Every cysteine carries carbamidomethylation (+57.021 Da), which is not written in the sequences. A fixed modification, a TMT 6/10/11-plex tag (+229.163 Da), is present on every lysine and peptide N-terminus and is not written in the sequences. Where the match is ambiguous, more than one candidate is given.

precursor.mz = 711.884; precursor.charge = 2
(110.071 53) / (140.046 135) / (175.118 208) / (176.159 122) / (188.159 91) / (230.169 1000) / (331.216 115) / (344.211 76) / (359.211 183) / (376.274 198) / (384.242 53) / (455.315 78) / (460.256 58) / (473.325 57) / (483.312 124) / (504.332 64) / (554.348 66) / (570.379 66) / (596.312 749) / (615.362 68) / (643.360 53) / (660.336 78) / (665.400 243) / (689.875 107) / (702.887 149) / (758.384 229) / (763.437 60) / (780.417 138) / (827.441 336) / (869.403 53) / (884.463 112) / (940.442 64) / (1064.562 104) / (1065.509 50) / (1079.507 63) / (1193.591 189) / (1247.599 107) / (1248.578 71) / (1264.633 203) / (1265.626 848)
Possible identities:
1. ETAEMQQK (99%)
Mods: only the fixed ones | Elemental formula: C54[13C]8H105N13[15N]2O20S | Calculated monoisotopic mass: 1421.7590 Da | Bonds covered: 5 of 7 | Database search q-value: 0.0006 | Neutral mass: 1421.753 Da | Residues the ladder does not order: A3-E4, M5-Q6
Annotation:
  230.169 whole tag
  331.216 a1
  359.211 b1
  376.274 y1
  460.256 b2
  504.332 y2
  615.362 y3-NH3
  660.336 b4
  702.887 p-H2O^2
  763.437 y4
  1064.562 y7

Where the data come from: Taxon: Nematostella vectensis. Conditions of this sample: material: decellularized mesoglea (extracellular matrix). Digestion enzyme: trypsin. Instrument | Q Exactive.